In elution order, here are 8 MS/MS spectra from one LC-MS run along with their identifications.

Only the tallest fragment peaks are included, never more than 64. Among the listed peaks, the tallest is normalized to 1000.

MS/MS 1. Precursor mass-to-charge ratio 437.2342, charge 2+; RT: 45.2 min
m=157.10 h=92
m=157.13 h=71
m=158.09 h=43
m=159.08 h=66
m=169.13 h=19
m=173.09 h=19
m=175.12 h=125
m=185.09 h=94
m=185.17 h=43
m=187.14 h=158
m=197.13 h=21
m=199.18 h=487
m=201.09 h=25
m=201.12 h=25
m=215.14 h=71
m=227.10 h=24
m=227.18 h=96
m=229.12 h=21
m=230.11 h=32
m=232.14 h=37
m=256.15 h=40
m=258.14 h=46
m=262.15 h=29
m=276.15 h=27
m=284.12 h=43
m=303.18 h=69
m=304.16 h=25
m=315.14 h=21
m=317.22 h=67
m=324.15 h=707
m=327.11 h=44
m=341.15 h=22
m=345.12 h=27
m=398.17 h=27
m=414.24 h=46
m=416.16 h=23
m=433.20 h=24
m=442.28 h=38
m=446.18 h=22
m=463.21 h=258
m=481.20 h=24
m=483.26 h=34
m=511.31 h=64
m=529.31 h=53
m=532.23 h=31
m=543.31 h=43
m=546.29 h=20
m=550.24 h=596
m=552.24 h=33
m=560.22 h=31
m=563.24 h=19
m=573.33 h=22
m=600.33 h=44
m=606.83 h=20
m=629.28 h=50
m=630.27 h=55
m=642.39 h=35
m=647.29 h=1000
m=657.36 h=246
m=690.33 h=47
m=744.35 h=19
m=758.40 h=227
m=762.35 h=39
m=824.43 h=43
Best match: LLPSC(+57.02)AGR
P(correct): 99%
Fragment assignments:
m=157.10 h=92 [PS-CO internal]
m=157.13 h=71 [unknown]
m=158.09 h=43 [y1-NH3]
m=159.08 h=66 [unknown]
m=169.13 h=19 [unknown]
m=173.09 h=19 [unknown]
m=175.12 h=125 [y1]
m=185.09 h=94 [PS internal]
m=185.17 h=43 [unknown]
m=187.14 h=158 [unknown]
m=197.13 h=21 [unknown]
m=199.18 h=487 [a2]
m=201.09 h=25 [unknown]
m=201.12 h=25 [unknown]
m=215.14 h=71 [unknown]
m=227.10 h=24 [unknown]
m=227.18 h=96 [b2]
m=229.12 h=21 [unknown]
m=230.11 h=32 [unknown]
m=232.14 h=37 [y2]
m=256.15 h=40 [unknown]
m=258.14 h=46 [unknown]
m=262.15 h=29 [unknown]
m=276.15 h=27 [unknown]
m=284.12 h=43 [unknown]
m=303.18 h=69 [y3]
m=304.16 h=25 [unknown]
m=315.14 h=21 [y6-H2O++]
m=317.22 h=67 [unknown]
m=324.15 h=707 [y6++]
m=327.11 h=44 [PSC(+57.02)-H2O internal]
m=341.15 h=22 [unknown]
m=345.12 h=27 [PSC(+57.02) internal]
m=398.17 h=27 [unknown]
m=414.24 h=46 [unknown]
m=416.16 h=23 [PSC(+57.02)A internal]
m=433.20 h=24 [unknown]
m=442.28 h=38 [unknown]
m=446.18 h=22 [y4-NH3]
m=463.21 h=258 [y4]
m=481.20 h=24 [unknown]
m=483.26 h=34 [unknown]
m=511.31 h=64 [unknown]
m=529.31 h=53 [unknown]
m=532.23 h=31 [y5-H2O]
m=543.31 h=43 [unknown]
m=546.29 h=20 [unknown]
m=550.24 h=596 [y5]
m=552.24 h=33 [unknown]
m=560.22 h=31 [unknown]
m=563.24 h=19 [unknown]
m=573.33 h=22 [unknown]
m=600.33 h=44 [unknown]
m=606.83 h=20 [unknown]
m=629.28 h=50 [y6-H2O]
m=630.27 h=55 [y6-NH3]
m=642.39 h=35 [unknown]
m=647.29 h=1000 [y6]
m=657.36 h=246 [unknown]
m=690.33 h=47 [unknown]
m=744.35 h=19 [unknown]
m=758.40 h=227 [unknown]
m=762.35 h=39 [unknown]
m=824.43 h=43 [unknown]
Probable second peptide in the scan: TGALSPVAR (2+, m/z 436.25): b2 159.08, b3 230.11, y4 442.28, y5 529.31, y6 642.39

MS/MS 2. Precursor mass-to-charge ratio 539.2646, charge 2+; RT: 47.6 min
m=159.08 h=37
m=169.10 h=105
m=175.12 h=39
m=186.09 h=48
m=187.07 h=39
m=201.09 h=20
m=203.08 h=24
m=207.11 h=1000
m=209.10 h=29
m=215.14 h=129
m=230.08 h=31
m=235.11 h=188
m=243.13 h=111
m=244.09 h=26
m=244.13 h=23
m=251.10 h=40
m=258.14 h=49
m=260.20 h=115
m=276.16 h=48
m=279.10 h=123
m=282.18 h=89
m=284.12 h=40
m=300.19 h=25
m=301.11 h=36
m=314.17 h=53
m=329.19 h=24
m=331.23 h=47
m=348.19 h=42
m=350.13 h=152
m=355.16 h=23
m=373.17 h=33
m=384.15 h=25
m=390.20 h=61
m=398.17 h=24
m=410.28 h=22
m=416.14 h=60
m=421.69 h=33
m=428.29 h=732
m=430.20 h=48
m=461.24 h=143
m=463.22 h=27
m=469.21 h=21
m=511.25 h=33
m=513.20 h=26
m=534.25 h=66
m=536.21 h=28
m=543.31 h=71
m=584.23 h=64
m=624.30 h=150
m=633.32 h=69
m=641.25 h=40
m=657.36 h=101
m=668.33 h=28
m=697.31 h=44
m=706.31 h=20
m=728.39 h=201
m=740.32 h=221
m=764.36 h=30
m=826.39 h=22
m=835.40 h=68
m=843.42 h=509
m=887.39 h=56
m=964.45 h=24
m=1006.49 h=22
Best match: AYDANDPALK
P(correct): 99%
Fragment assignments:
m=159.08 h=37 [DA-CO internal]
m=169.10 h=105 [PA internal]
m=175.12 h=39 [unknown]
m=186.09 h=48 [AN internal]
m=187.07 h=39 [DA internal]
m=201.09 h=20 [unknown]
m=203.08 h=24 [unknown]
m=207.11 h=1000 [a2]
m=209.10 h=29 [unknown]
m=215.14 h=129 [unknown]
m=230.08 h=31 [ND internal]
m=235.11 h=188 [b2]
m=243.13 h=111 [unknown]
m=244.09 h=26 [unknown]
m=244.13 h=23 [unknown]
m=251.10 h=40 [YD-CO internal]
m=258.14 h=49 [unknown]
m=260.20 h=115 [y2]
m=276.16 h=48 [unknown]
m=279.10 h=123 [YD internal]
m=282.18 h=89 [PAL internal]
m=284.12 h=40 [DPA internal]
m=300.19 h=25 [unknown]
m=301.11 h=36 [DAN internal]
m=314.17 h=53 [unknown]
m=329.19 h=24 [unknown]
m=331.23 h=47 [y3]
m=348.19 h=42 [unknown]
m=350.13 h=152 [b3]
m=355.16 h=23 [unknown]
m=373.17 h=33 [unknown]
m=384.15 h=25 [unknown]
m=390.20 h=61 [unknown]
m=398.17 h=24 [ANDP internal]
m=410.28 h=22 [y4-H2O]
m=416.14 h=60 [DAND internal]
m=421.69 h=33 [unknown]
m=428.29 h=732 [y4]
m=430.20 h=48 [unknown]
m=461.24 h=143 [unknown]
m=463.22 h=27 [unknown]
m=469.21 h=21 [unknown]
m=511.25 h=33 [unknown]
m=513.20 h=26 [unknown]
m=534.25 h=66 [unknown]
m=536.21 h=28 [unknown]
m=543.31 h=71 [y5]
m=584.23 h=64 [unknown]
m=624.30 h=150 [unknown]
m=633.32 h=69 [unknown]
m=641.25 h=40 [unknown]
m=657.36 h=101 [y6]
m=668.33 h=28 [unknown]
m=697.31 h=44 [unknown]
m=706.31 h=20 [unknown]
m=728.39 h=201 [y7]
m=740.32 h=221 [unknown]
m=764.36 h=30 [unknown]
m=826.39 h=22 [y8-NH3]
m=835.40 h=68 [unknown]
m=843.42 h=509 [y8]
m=887.39 h=56 [unknown]
m=964.45 h=24 [unknown]
m=1006.49 h=22 [y9]

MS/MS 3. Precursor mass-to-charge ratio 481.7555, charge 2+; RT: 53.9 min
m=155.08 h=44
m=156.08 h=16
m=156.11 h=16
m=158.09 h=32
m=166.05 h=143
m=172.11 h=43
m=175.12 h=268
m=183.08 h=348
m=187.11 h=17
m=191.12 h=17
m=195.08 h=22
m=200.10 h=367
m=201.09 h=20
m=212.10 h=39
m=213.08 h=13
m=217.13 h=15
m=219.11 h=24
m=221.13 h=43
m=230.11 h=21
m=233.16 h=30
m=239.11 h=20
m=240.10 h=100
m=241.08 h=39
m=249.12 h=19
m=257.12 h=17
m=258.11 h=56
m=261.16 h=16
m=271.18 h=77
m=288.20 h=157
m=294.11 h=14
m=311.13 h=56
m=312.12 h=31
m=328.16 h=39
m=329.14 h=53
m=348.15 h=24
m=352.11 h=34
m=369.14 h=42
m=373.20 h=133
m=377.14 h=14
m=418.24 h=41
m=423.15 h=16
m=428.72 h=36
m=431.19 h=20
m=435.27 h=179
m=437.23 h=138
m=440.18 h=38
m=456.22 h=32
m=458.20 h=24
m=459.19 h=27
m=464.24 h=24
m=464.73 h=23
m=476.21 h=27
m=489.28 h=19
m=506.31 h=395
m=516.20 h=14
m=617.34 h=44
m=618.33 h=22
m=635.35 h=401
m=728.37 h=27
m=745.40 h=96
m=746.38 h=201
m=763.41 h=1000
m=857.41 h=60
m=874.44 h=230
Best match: AQQEAFIR
P(correct): 99%
Fragment assignments:
m=155.08 h=44 [unknown]
m=156.08 h=16 [unknown]
m=156.11 h=16 [unknown]
m=158.09 h=32 [y1-NH3]
m=166.05 h=143 [unknown]
m=172.11 h=43 [a2]
m=175.12 h=268 [y1]
m=183.08 h=348 [b2-NH3]
m=187.11 h=17 [unknown]
m=191.12 h=17 [AF-CO internal]
m=195.08 h=22 [unknown]
m=200.10 h=367 [b2]
m=201.09 h=20 [EA internal]
m=212.10 h=39 [unknown]
m=213.08 h=13 [unknown]
m=217.13 h=15 [unknown]
m=219.11 h=24 [AF internal]
m=221.13 h=43 [unknown]
m=230.11 h=21 [QE-CO internal]
m=233.16 h=30 [FI-CO internal]
m=239.11 h=20 [unknown]
m=240.10 h=100 [QE-H2O internal]
m=241.08 h=39 [unknown]
m=249.12 h=19 [unknown]
m=257.12 h=17 [QQ internal]
m=258.11 h=56 [QE internal]
m=261.16 h=16 [FI internal]
m=271.18 h=77 [y2-NH3]
m=288.20 h=157 [y2]
m=294.11 h=14 [unknown]
m=311.13 h=56 [b3-NH3]
m=312.12 h=31 [unknown]
m=328.16 h=39 [b3]
m=329.14 h=53 [QEA internal]
m=348.15 h=24 [EAF internal]
m=352.11 h=34 [unknown]
m=369.14 h=42 [unknown]
m=373.20 h=133 [y6-H2O++]
m=377.14 h=14 [unknown]
m=418.24 h=41 [y3-NH3]
m=423.15 h=16 [unknown]
m=428.72 h=36 [unknown]
m=431.19 h=20 [unknown]
m=435.27 h=179 [y3]
m=437.23 h=138 [y7-H2O++]
m=440.18 h=38 [b4-NH3]
m=456.22 h=32 [unknown]
m=458.20 h=24 [unknown]
m=459.19 h=27 [unknown]
m=464.24 h=24 [unknown]
m=464.73 h=23 [unknown]
m=476.21 h=27 [QEAF internal]
m=489.28 h=19 [y4-NH3]
m=506.31 h=395 [y4]
m=516.20 h=14 [unknown]
m=617.34 h=44 [y5-H2O]
m=618.33 h=22 [unknown]
m=635.35 h=401 [y5]
m=728.37 h=27 [unknown]
m=745.40 h=96 [y6-H2O]
m=746.38 h=201 [y6-NH3]
m=763.41 h=1000 [y6]
m=857.41 h=60 [unknown]
m=874.44 h=230 [y7-NH3]

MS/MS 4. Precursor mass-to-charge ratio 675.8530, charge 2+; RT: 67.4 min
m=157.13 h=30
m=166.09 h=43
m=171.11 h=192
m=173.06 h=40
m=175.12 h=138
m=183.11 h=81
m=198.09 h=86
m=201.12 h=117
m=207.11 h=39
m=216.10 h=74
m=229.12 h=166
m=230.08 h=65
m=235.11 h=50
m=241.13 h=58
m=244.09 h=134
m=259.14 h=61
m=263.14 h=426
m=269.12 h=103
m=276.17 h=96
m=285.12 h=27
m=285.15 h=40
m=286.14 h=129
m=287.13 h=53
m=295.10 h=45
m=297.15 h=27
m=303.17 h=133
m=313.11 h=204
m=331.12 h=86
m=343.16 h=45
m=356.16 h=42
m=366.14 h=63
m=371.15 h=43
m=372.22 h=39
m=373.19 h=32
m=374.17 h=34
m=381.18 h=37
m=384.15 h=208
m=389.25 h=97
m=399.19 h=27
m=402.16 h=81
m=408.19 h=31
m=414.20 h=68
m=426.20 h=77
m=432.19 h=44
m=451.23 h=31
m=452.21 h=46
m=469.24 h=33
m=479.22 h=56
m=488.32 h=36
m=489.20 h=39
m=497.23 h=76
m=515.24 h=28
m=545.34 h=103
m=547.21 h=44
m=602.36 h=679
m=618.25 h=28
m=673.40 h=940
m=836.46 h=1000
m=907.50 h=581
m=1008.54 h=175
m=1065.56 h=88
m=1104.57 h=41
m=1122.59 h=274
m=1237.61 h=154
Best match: LDGGTAYAGGVITR
P(correct): 99%
Fragment assignments:
m=157.13 h=30 [unknown]
m=166.09 h=43 [unknown]
m=171.11 h=192 [unknown]
m=173.06 h=40 [DG internal]
m=175.12 h=138 [y1]
m=183.11 h=81 [unknown]
m=198.09 h=86 [GGT-H2O internal]
m=201.12 h=117 [a2]
m=207.11 h=39 [AY-CO internal]
m=216.10 h=74 [GGT internal]
m=229.12 h=166 [b2]
m=230.08 h=65 [DGG internal]
m=235.11 h=50 [AY internal]
m=241.13 h=58 [unknown]
m=244.09 h=134 [unknown]
m=259.14 h=61 [y2-NH3]
m=263.14 h=426 [unknown]
m=269.12 h=103 [unknown]
m=276.17 h=96 [y2]
m=285.12 h=27 [unknown]
m=285.15 h=40 [AGGV internal]
m=286.14 h=129 [b3]
m=287.13 h=53 [GGTA internal]
m=295.10 h=45 [unknown]
m=297.15 h=27 [unknown]
m=303.17 h=133 [unknown]
m=313.11 h=204 [unknown]
m=331.12 h=86 [DGGT internal]
m=343.16 h=45 [b4]
m=356.16 h=42 [unknown]
m=366.14 h=63 [unknown]
m=371.15 h=43 [unknown]
m=372.22 h=39 [y3-NH3]
m=373.19 h=32 [unknown]
m=374.17 h=34 [unknown]
m=381.18 h=37 [unknown]
m=384.15 h=208 [unknown]
m=389.25 h=97 [y3]
m=399.19 h=27 [unknown]
m=402.16 h=81 [unknown]
m=408.19 h=31 [unknown]
m=414.20 h=68 [unknown]
m=426.20 h=77 [b5-H2O]
m=432.19 h=44 [unknown]
m=451.23 h=31 [unknown]
m=452.21 h=46 [unknown]
m=469.24 h=33 [unknown]
m=479.22 h=56 [unknown]
m=488.32 h=36 [y4]
m=489.20 h=39 [unknown]
m=497.23 h=76 [b6-H2O]
m=515.24 h=28 [b6]
m=545.34 h=103 [y5]
m=547.21 h=44 [unknown]
m=602.36 h=679 [y6]
m=618.25 h=28 [unknown]
m=673.40 h=940 [y7]
m=836.46 h=1000 [y8]
m=907.50 h=581 [y9]
m=1008.54 h=175 [y10]
m=1065.56 h=88 [y11]
m=1104.57 h=41 [y12-H2O]
m=1122.59 h=274 [y12]
m=1237.61 h=154 [y13]

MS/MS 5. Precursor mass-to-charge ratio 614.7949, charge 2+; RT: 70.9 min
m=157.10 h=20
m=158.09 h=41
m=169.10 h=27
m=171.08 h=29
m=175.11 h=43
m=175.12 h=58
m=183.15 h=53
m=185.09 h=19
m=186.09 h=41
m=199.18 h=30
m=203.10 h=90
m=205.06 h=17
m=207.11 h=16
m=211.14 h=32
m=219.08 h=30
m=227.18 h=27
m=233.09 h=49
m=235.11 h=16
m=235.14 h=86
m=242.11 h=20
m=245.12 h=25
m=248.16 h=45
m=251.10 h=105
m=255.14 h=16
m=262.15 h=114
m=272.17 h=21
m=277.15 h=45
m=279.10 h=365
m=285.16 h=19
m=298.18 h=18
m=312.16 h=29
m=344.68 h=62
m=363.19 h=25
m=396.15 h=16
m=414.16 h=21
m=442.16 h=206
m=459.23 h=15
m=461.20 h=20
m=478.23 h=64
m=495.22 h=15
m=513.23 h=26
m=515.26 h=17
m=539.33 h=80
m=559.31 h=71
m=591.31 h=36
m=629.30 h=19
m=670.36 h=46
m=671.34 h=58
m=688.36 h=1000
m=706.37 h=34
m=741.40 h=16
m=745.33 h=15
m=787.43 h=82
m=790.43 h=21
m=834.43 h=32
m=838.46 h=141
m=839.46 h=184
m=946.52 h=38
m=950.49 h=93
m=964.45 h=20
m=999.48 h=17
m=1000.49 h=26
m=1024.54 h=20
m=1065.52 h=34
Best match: YDYVPISESR
P(correct): 99%
Fragment assignments:
m=157.10 h=20 [unknown]
m=158.09 h=41 [y1-NH3]
m=169.10 h=27 [unknown]
m=171.08 h=29 [unknown]
m=175.11 h=43 [unknown]
m=175.12 h=58 [y1]
m=183.15 h=53 [PI-CO internal]
m=185.09 h=19 [unknown]
m=186.09 h=41 [unknown]
m=199.18 h=30 [unknown]
m=203.10 h=90 [unknown]
m=205.06 h=17 [unknown]
m=207.11 h=16 [unknown]
m=211.14 h=32 [PI internal]
m=219.08 h=30 [unknown]
m=227.18 h=27 [unknown]
m=233.09 h=49 [unknown]
m=235.11 h=16 [unknown]
m=235.14 h=86 [unknown]
m=242.11 h=20 [unknown]
m=245.12 h=25 [y2-NH3]
m=248.16 h=45 [unknown]
m=251.10 h=105 [a2]
m=255.14 h=16 [unknown]
m=262.15 h=114 [y2]
m=272.17 h=21 [unknown]
m=277.15 h=45 [unknown]
m=279.10 h=365 [b2]
m=285.16 h=19 [unknown]
m=298.18 h=18 [PIS internal]
m=312.16 h=29 [unknown]
m=344.68 h=62 [y6++]
m=363.19 h=25 [unknown]
m=396.15 h=16 [unknown]
m=414.16 h=21 [a3]
m=442.16 h=206 [b3]
m=459.23 h=15 [unknown]
m=461.20 h=20 [y4-NH3]
m=478.23 h=64 [y4]
m=495.22 h=15 [unknown]
m=513.23 h=26 [unknown]
m=515.26 h=17 [unknown]
m=539.33 h=80 [unknown]
m=559.31 h=71 [unknown]
m=591.31 h=36 [y5]
m=629.30 h=19 [unknown]
m=670.36 h=46 [y6-H2O]
m=671.34 h=58 [y6-NH3]
m=688.36 h=1000 [y6]
m=706.37 h=34 [unknown]
m=741.40 h=16 [unknown]
m=745.33 h=15 [unknown]
m=787.43 h=82 [y7]
m=790.43 h=21 [unknown]
m=834.43 h=32 [unknown]
m=838.46 h=141 [unknown]
m=839.46 h=184 [unknown]
m=946.52 h=38 [unknown]
m=950.49 h=93 [y8]
m=964.45 h=20 [unknown]
m=999.48 h=17 [unknown]
m=1000.49 h=26 [unknown]
m=1024.54 h=20 [unknown]
m=1065.52 h=34 [y9]

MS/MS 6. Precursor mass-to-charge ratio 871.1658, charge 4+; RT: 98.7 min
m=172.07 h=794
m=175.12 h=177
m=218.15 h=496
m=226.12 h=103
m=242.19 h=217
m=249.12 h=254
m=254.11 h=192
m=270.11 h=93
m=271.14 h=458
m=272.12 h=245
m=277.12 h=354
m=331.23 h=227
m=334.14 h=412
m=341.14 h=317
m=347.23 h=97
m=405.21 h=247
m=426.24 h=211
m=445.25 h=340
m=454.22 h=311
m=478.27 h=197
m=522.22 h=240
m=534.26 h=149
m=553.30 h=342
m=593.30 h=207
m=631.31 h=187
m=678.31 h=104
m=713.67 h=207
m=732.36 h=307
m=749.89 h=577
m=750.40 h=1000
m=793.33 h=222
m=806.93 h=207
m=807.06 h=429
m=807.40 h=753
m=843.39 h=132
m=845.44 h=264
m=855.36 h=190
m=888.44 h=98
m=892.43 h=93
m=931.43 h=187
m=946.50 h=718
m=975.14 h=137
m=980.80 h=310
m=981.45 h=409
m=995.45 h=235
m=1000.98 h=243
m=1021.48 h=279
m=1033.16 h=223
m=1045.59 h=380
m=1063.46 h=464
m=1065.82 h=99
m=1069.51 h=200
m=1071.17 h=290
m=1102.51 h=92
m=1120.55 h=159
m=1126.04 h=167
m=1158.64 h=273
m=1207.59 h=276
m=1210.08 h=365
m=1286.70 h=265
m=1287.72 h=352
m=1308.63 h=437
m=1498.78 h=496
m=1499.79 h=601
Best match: NGVDGVYDKDPALHDDAVRYDEISYDEVLAK
P(correct): 90%
Fragment assignments:
m=172.07 h=794 [b2]
m=175.12 h=177 [unknown]
m=218.15 h=496 [y2]
m=226.12 h=103 [unknown]
m=242.19 h=217 [unknown]
m=249.12 h=254 [unknown]
m=254.11 h=192 [b3-NH3]
m=270.11 h=93 [unknown]
m=271.14 h=458 [b3]
m=272.12 h=245 [GVD internal]
m=277.12 h=354 [unknown]
m=331.23 h=227 [y3]
m=334.14 h=412 [unknown]
m=341.14 h=317 [unknown]
m=347.23 h=97 [unknown]
m=405.21 h=247 [unknown]
m=426.24 h=211 [unknown]
m=445.25 h=340 [unknown]
m=454.22 h=311 [y8-NH3++]
m=478.27 h=197 [unknown]
m=522.22 h=240 [YDKD internal]
m=534.26 h=149 [y13+++]
m=553.30 h=342 [unknown]
m=593.30 h=207 [unknown]
m=631.31 h=187 [unknown]
m=678.31 h=104 [unknown]
m=713.67 h=207 [unknown]
m=732.36 h=307 [b14-H2O++]
m=749.89 h=577 [unknown]
m=750.40 h=1000 [unknown]
m=793.33 h=222 [unknown]
m=806.93 h=207 [unknown]
m=807.06 h=429 [y21+++]
m=807.40 h=753 [y21+++ M+1]
m=843.39 h=132 [unknown]
m=845.44 h=264 [unknown]
m=855.36 h=190 [unknown]
m=888.44 h=98 [unknown]
m=892.43 h=93 [unknown]
m=931.43 h=187 [b9-NH3]
m=946.50 h=718 [unknown]
m=975.14 h=137 [unknown]
m=980.80 h=310 [y25+++]
m=981.45 h=409 [unknown]
m=995.45 h=235 [unknown]
m=1000.98 h=243 [y17++]
m=1021.48 h=279 [unknown]
m=1033.16 h=223 [unknown]
m=1045.59 h=380 [unknown]
m=1063.46 h=464 [b10]
m=1065.82 h=99 [unknown]
m=1069.51 h=200 [y18++]
m=1071.17 h=290 [y28+++]
m=1102.51 h=92 [unknown]
m=1120.55 h=159 [unknown]
m=1126.04 h=167 [y19++]
m=1158.64 h=273 [unknown]
m=1207.59 h=276 [unknown]
m=1210.08 h=365 [y21++]
m=1286.70 h=265 [unknown]
m=1287.72 h=352 [unknown]
m=1308.63 h=437 [unknown]
m=1498.78 h=496 [unknown]
m=1499.79 h=601 [unknown]
Probable second peptide in the scan: KLPDGALVTLTADAAAGR (2+, m/z 870.48): y1 175.12, b2 242.19, y5 445.25, y7 631.31, y9 845.44, y10 946.50, y12 1158.64, y14 1286.70, y16 1498.78

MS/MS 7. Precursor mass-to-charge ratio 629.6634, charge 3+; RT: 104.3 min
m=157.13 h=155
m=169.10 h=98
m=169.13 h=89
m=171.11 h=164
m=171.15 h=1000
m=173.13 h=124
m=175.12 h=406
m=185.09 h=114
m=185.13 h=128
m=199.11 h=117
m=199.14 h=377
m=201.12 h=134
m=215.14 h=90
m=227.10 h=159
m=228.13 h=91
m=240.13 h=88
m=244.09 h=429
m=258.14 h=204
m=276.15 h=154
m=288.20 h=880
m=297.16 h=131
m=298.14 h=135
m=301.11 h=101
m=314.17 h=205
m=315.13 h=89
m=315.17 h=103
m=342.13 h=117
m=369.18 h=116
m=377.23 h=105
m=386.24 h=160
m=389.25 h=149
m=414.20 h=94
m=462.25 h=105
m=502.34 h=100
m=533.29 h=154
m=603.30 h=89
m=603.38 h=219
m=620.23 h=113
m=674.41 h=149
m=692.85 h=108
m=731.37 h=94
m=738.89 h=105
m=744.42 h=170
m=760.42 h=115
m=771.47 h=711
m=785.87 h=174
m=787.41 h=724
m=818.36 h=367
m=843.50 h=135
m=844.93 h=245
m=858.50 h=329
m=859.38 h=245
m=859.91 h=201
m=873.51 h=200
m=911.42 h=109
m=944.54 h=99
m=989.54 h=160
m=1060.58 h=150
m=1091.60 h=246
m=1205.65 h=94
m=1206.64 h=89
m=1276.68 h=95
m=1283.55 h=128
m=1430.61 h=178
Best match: GDAVAINGEAMSPATILTR
P(correct): 90%
Fragment assignments:
m=157.13 h=155 [unknown]
m=169.10 h=98 [unknown]
m=169.13 h=89 [unknown]
m=171.11 h=164 [unknown]
m=171.15 h=1000 [unknown]
m=173.13 h=124 [unknown]
m=175.12 h=406 [y1]
m=185.09 h=114 [unknown]
m=185.13 h=128 [unknown]
m=199.11 h=117 [unknown]
m=199.14 h=377 [unknown]
m=201.12 h=134 [unknown]
m=215.14 h=90 [unknown]
m=227.10 h=159 [unknown]
m=228.13 h=91 [unknown]
m=240.13 h=88 [unknown]
m=244.09 h=429 [b3]
m=258.14 h=204 [unknown]
m=276.15 h=154 [unknown]
m=288.20 h=880 [unknown]
m=297.16 h=131 [unknown]
m=298.14 h=135 [unknown]
m=301.11 h=101 [NGE internal]
m=314.17 h=205 [unknown]
m=315.13 h=89 [unknown]
m=315.17 h=103 [unknown]
m=342.13 h=117 [unknown]
m=369.18 h=116 [unknown]
m=377.23 h=105 [y7-H2O++]
m=386.24 h=160 [y7++]
m=389.25 h=149 [y3]
m=414.20 h=94 [b5]
m=462.25 h=105 [unknown]
m=502.34 h=100 [y4]
m=533.29 h=154 [unknown]
m=603.30 h=89 [unknown]
m=603.38 h=219 [y5]
m=620.23 h=113 [unknown]
m=674.41 h=149 [unknown]
m=692.85 h=108 [unknown]
m=731.37 h=94 [unknown]
m=738.89 h=105 [unknown]
m=744.42 h=170 [unknown]
m=760.42 h=115 [unknown]
m=771.47 h=711 [y7]
m=785.87 h=174 [unknown]
m=787.41 h=724 [unknown]
m=818.36 h=367 [unknown]
m=843.50 h=135 [unknown]
m=844.93 h=245 [unknown]
m=858.50 h=329 [y8]
m=859.38 h=245 [unknown]
m=859.91 h=201 [unknown]
m=873.51 h=200 [unknown]
m=911.42 h=109 [unknown]
m=944.54 h=99 [unknown]
m=989.54 h=160 [y9]
m=1060.58 h=150 [y10]
m=1091.60 h=246 [unknown]
m=1205.65 h=94 [unknown]
m=1206.64 h=89 [unknown]
m=1276.68 h=95 [unknown]
m=1283.55 h=128 [unknown]
m=1430.61 h=178 [unknown]

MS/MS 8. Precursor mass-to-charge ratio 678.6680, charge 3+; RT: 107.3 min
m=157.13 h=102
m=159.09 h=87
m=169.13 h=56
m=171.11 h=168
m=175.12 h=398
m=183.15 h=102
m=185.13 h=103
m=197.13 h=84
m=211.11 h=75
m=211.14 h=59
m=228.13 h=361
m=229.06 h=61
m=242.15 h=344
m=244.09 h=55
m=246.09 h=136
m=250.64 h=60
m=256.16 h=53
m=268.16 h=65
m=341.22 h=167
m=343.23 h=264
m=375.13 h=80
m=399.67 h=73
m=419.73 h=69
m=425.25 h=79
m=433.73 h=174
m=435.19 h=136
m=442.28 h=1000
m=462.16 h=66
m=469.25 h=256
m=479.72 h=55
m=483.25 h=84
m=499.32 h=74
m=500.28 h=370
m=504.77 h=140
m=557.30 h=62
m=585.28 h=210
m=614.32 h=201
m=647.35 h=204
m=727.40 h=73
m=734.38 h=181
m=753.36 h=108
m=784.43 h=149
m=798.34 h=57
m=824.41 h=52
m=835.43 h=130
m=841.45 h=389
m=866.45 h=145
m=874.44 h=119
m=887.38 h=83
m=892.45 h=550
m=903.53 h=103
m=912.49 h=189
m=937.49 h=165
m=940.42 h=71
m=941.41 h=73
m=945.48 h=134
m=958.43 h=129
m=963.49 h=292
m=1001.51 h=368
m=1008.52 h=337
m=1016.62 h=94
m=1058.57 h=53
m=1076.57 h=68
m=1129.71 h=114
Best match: MNESPLGSAALAGTSFPIDR
P(correct): 99%
Fragment assignments:
m=157.13 h=102 [unknown]
m=159.09 h=87 [unknown]
m=169.13 h=56 [unknown]
m=171.11 h=168 [unknown]
m=175.12 h=398 [y1]
m=183.15 h=102 [unknown]
m=185.13 h=103 [unknown]
m=197.13 h=84 [unknown]
m=211.11 h=75 [unknown]
m=211.14 h=59 [unknown]
m=228.13 h=361 [unknown]
m=229.06 h=61 [b2-NH3]
m=242.15 h=344 [LAG internal]
m=244.09 h=55 [unknown]
m=246.09 h=136 [b2]
m=250.64 h=60 [y4++]
m=256.16 h=53 [AAL internal]
m=268.16 h=65 [PLG internal]
m=341.22 h=167 [unknown]
m=343.23 h=264 [unknown]
m=375.13 h=80 [b3]
m=399.67 h=73 [unknown]
m=419.73 h=69 [unknown]
m=425.25 h=79 [unknown]
m=433.73 h=174 [unknown]
m=435.19 h=136 [unknown]
m=442.28 h=1000 [unknown]
m=462.16 h=66 [b4]
m=469.25 h=256 [unknown]
m=479.72 h=55 [unknown]
m=483.25 h=84 [y4-NH3]
m=499.32 h=74 [unknown]
m=500.28 h=370 [y4]
m=504.77 h=140 [unknown]
m=557.30 h=62 [unknown]
m=585.28 h=210 [unknown]
m=614.32 h=201 [unknown]
m=647.35 h=204 [y5]
m=727.40 h=73 [unknown]
m=734.38 h=181 [y6]
m=753.36 h=108 [unknown]
m=784.43 h=149 [unknown]
m=798.34 h=57 [b8-H2O]
m=824.41 h=52 [unknown]
m=835.43 h=130 [y7]
m=841.45 h=389 [unknown]
m=866.45 h=145 [unknown]
m=874.44 h=119 [y8-H2O]
m=887.38 h=83 [unknown]
m=892.45 h=550 [y8]
m=903.53 h=103 [unknown]
m=912.49 h=189 [unknown]
m=937.49 h=165 [unknown]
m=940.42 h=71 [b10-H2O]
m=941.41 h=73 [b10-NH3]
m=945.48 h=134 [y9-H2O]
m=958.43 h=129 [b10]
m=963.49 h=292 [y9]
m=1001.51 h=368 [unknown]
m=1008.52 h=337 [unknown]
m=1016.62 h=94 [unknown]
m=1058.57 h=53 [unknown]
m=1076.57 h=68 [y10]
m=1129.71 h=114 [unknown]

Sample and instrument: The study's record names Alteromonas macleodii and Ruegeria pomeroyi DSS-3. Recorded for this sample: strain: DSS-3; material: cells; medium: acetate. The digest was prepared with trypsin. Spectra from Orbitrap Fusion.